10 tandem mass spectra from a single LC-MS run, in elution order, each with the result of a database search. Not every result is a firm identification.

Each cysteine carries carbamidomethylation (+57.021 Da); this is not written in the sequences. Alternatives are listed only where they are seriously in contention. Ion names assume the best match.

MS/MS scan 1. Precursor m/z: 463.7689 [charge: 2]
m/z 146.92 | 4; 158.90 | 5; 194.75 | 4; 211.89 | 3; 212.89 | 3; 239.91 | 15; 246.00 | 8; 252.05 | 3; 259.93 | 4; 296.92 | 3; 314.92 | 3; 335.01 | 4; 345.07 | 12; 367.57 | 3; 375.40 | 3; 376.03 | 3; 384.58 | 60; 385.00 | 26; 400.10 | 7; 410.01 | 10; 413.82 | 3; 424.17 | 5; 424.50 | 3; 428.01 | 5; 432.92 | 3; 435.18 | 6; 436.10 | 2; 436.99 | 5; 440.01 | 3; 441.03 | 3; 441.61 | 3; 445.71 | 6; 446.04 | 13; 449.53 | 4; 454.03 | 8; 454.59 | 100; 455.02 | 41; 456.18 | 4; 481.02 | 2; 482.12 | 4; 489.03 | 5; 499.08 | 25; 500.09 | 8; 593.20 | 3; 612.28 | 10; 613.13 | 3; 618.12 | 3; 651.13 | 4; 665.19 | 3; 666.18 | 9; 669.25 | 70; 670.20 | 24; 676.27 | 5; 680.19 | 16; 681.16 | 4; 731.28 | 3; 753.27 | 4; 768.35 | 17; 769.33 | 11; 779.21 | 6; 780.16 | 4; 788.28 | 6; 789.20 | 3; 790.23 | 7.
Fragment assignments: y1+ 146.92 | b2+ 158.90 | b3-H2O+ 239.91 | y8++ 384.58 | y4-H2O+ 410.01 | parent-H2O++ 454.59 | b6+ 499.08 | b6+ iso1 500.09 | b7+ 612.28 | b7+ iso1 613.13 | y7+ 669.25 | y7+ iso1 670.20 | y8+ 768.35 | y8+ iso1 769.33
Rank 1: SAVPGSIPAK
Match confidence: 0.10
Lower-ranked matches: SAVPGSLPAK, probability 0.10

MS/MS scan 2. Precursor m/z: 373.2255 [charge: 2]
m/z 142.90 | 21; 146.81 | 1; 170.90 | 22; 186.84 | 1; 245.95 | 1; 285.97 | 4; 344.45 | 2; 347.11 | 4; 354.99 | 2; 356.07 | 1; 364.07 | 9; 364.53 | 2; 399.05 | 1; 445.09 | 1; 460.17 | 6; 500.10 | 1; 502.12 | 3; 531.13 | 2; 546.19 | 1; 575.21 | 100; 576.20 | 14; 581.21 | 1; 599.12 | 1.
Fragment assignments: a2+ 142.90 | b2+ 170.90 | b3+ 285.97 | y3+ 347.11 | parent-H2O++ 364.07 | b4+ 399.05 | y4+ 460.17 | b5+ 500.10 | y5+ 575.21 | y5+ iso1 576.20
Rank 1: GLDLTVK
Match confidence: 0.95
Lower-ranked matches: -

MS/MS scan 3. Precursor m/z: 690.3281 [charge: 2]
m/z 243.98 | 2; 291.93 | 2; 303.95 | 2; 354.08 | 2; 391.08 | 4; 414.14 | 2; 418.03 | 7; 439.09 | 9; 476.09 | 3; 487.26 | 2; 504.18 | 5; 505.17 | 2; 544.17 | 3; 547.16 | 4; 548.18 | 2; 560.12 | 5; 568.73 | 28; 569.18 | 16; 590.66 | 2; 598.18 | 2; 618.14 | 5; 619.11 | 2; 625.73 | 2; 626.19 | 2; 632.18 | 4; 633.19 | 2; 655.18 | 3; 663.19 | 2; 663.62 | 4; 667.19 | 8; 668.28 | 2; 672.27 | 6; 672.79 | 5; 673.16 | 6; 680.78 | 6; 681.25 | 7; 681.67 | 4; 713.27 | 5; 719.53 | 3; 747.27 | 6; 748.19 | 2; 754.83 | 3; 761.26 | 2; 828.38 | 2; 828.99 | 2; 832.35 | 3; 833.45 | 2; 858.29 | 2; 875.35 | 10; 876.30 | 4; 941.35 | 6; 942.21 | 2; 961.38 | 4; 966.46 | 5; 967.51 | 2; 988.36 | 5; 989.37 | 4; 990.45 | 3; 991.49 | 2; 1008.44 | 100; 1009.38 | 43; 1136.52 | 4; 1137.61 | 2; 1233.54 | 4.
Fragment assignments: b3-H2O+ 354.08 | y3+ 439.09 | y9++ 568.73 | b5+ 598.18 | y5+ 667.19 | y5+ iso1 668.28 | b6+ 713.27 | b8+ 941.35 | b8+ iso1 942.21 | y8+ 1008.44 | y8+ iso1 1009.38 | y9+ 1136.52 | y9+ iso1 1137.61 | b10+ 1233.54
Rank 1: GWKPEDIDYEK
Match confidence: 0.80
Lower-ranked matches: -

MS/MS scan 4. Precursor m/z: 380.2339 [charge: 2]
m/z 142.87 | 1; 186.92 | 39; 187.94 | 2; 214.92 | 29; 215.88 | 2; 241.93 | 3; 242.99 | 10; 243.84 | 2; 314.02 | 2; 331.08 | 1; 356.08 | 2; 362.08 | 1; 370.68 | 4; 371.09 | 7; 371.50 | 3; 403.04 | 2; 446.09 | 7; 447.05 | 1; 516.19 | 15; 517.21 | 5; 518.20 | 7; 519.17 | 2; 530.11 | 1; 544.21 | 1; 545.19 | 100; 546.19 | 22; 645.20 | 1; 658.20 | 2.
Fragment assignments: a2+ 186.92 | b2+ 214.92 | y2-NH3+ 242.99 | y3+ 331.08 | parent-H2O++ 371.09 | y4+ 446.09 | y4+ iso1 447.05 | y5+ 545.19 | y5+ iso1 546.19 | y6+ 658.20
Rank 1: TLVDALK
Match confidence: 0.65
Lower-ranked matches: -

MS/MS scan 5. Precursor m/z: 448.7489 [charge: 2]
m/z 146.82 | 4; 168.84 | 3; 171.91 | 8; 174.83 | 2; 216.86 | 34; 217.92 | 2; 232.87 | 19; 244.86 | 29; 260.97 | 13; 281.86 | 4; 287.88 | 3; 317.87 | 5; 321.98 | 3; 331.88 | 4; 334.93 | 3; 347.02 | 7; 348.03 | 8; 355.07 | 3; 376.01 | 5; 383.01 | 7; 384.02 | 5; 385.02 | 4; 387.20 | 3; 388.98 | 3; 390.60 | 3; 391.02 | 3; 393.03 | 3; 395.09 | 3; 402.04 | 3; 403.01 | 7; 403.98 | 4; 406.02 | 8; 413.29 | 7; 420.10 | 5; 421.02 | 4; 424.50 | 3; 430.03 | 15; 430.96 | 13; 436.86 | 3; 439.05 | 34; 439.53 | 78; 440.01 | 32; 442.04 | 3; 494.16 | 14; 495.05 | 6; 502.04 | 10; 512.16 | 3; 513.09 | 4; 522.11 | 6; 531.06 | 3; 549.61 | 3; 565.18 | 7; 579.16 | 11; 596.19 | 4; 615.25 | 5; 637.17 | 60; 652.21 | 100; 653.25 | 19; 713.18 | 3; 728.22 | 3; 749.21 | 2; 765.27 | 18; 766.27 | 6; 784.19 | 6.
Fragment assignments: a2+ 216.86 | b2+ 244.86 | b4+ 403.01 | parent-H2O++ 439.53 | y4+ 494.16 | y4+ iso1 495.05 | y5+ 565.18 | b6+ 637.17 | y6+ 652.21 | y6+ iso1 653.25 | y7+ 765.27 | y7+ iso1 766.27
Rank 1: MLSASFLK
Match confidence: 0.70
Lower-ranked matches: -

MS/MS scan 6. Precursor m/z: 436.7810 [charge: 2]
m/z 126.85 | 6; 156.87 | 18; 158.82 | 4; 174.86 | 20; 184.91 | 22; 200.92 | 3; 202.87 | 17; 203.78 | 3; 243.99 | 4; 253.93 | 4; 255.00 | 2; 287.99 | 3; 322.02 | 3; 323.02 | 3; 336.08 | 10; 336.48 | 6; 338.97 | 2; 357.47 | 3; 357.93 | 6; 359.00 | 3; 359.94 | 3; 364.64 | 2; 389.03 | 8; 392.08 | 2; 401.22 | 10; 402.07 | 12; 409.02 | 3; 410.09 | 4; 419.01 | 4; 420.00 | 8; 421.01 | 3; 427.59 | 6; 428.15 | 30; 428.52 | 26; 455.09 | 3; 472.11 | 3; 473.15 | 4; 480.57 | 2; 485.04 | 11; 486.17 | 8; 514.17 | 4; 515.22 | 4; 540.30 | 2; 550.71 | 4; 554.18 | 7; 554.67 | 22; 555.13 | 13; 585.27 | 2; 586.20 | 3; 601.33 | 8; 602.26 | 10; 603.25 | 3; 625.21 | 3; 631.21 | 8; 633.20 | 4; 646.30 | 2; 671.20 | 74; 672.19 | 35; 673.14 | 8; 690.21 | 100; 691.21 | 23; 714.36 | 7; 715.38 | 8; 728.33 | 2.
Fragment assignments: y1+ 174.86 | y3+ 401.22 | b5+ 472.11 | b6+ 585.27 | y5+ 601.33 | y6+ 714.36
Rank 1: ASLSLIIR
Match confidence: 0.75
Lower-ranked matches: -

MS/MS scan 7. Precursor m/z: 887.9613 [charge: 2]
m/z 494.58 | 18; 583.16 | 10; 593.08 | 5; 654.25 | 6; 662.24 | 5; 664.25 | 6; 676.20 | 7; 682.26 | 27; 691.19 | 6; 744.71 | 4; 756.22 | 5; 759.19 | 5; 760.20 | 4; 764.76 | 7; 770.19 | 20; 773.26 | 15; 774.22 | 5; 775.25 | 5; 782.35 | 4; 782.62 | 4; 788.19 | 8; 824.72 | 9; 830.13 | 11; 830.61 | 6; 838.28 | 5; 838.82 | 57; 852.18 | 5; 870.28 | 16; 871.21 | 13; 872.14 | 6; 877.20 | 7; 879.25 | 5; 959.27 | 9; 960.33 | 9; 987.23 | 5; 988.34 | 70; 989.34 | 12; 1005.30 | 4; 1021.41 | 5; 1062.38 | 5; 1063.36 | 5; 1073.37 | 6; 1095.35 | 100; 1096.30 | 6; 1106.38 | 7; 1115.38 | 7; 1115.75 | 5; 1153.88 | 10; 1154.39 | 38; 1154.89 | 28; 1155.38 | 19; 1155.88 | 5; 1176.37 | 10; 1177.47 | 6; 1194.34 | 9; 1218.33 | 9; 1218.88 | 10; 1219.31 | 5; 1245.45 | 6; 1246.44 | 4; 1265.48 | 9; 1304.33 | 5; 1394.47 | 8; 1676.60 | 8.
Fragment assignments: no assignments
Rank 1: none found

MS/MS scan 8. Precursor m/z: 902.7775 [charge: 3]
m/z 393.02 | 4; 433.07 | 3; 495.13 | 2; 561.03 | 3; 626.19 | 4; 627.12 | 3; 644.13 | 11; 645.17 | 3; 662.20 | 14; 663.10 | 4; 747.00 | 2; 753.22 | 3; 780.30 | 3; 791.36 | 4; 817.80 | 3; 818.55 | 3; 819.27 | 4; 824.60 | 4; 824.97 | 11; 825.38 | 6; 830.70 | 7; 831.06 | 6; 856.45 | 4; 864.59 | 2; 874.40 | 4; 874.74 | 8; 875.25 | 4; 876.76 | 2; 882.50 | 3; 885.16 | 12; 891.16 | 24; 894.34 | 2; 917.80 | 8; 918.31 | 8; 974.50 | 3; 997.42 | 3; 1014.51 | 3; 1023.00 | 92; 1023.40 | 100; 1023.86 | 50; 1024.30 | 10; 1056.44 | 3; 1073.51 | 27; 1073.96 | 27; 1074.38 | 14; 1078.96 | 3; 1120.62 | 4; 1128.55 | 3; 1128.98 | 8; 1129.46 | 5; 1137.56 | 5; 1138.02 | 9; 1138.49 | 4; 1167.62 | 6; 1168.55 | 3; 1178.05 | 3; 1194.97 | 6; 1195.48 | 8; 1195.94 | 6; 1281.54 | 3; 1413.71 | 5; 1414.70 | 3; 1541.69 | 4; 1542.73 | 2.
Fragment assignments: b4+ 433.07 | b6-H2O+ or y18-H2O+++ 644.13 | b6+ 662.20 | b6+ iso1 663.10 | y23-H2O+++ 824.97 | y16++ 874.74 | y17++ 918.31 | y18++ 974.50 | b18++ 997.42 | y19++ 1023.40 | y20++ 1073.51 | y21++ 1138.02
Rank 1: DTTDQTPLSSVQDLTDYIAAGNKPR
Match confidence: 0.90
Lower-ranked matches: -

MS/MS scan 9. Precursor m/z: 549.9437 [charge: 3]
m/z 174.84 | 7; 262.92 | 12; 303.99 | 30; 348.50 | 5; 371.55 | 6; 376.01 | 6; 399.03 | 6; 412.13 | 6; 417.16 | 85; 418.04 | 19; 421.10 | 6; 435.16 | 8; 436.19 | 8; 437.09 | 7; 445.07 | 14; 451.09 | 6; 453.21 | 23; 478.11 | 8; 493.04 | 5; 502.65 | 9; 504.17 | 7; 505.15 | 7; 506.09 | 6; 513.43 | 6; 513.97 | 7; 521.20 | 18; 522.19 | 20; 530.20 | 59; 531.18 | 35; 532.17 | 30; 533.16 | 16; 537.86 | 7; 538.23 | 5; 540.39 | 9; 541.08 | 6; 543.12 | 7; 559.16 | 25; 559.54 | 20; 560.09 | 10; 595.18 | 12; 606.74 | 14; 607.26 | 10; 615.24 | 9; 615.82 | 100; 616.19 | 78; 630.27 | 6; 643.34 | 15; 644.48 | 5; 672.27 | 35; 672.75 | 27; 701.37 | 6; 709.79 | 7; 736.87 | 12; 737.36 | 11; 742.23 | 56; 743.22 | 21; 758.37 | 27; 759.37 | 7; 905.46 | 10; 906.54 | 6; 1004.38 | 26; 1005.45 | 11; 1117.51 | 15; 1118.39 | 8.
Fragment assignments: y2+ 303.99 | b7++ 371.55 | y3+ 417.16 | y3+ iso1 418.04 | b8++ 445.07 | y7++ 453.21 | b9++ 502.65 | y4+ 530.20 | b5+ 538.23 | b10++ 559.16 | b6+ 595.18 | b11-H2O++ 606.74 | b11++ 615.82 | y5+ 643.34 | y5+ iso1 644.48 | b12++ 672.27 | b13++ 736.87 | b7+ 742.23 | b7+ iso1 743.22 | y6+ 758.37 | y6+ iso1 759.37 | y7+ 905.46 | y7+ iso1 906.54 | b9+ 1004.38 | b9+ iso1 1005.45 | b10+ 1117.51 | b10+ iso1 1118.39
Rank 1: HVDADGFFDLLIER with an M+1 precursor
Match confidence: 0.90
Lower-ranked matches: -

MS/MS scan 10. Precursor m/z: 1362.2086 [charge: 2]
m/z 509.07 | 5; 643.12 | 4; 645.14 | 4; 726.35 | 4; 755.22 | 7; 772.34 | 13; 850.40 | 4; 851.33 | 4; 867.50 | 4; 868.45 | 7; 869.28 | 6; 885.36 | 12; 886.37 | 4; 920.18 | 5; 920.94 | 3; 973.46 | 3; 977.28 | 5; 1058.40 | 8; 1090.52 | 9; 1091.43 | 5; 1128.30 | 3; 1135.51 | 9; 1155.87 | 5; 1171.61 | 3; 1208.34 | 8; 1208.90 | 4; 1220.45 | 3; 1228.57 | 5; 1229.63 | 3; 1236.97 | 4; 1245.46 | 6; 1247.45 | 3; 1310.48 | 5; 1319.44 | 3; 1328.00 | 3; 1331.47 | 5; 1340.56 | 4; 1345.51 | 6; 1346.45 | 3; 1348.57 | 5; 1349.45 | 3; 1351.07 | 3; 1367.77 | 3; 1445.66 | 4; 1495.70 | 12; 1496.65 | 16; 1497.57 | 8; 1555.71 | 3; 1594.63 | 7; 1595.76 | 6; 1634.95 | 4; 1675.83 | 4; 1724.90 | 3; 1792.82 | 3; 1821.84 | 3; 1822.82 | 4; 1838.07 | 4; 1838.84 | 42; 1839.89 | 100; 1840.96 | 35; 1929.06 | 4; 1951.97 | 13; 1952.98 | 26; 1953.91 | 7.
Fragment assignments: b8-NH3+ 755.22 | b8+ 772.34 | b9-H2O+ 867.50 | b9-NH3+ 868.45 | b9+ 885.36 | b9+ iso1 886.37 | y10+ 1090.52 | y10+ iso1 1091.43 | b12+ 1228.57 | b12+ iso1 1229.63 | y12+ 1348.57 | y12+ iso1 1349.45 | y13+ 1495.70 | y16-NH3+ 1821.84 | y16-NH3+ iso1 1822.82 | y16+ 1838.84 | y17+ 1951.97
Rank 1: SNLVGMGIIPFVFEEGTTWQSLGLK
Match confidence: 0.90
Lower-ranked matches: -

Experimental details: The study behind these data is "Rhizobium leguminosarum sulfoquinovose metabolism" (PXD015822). Species: Rhizobium cf. leguminosarum. The study examines how Rhizobium leguminosarum metabolises sulfoquinovose by comparing whole-cell proteomes of cultures grown with and without sulfoquinovose. Five biological replicates per growth condition were analysed by label-free quantification. Sample details: material: whole cell lysate; treatment: sulfoquinovose. The protease here was trypsin. The measurements used LTQ Orbitrap Elite as the mass spectrometer and CID for fragmentation. Fragment m/z values are accurate only to about 0.5.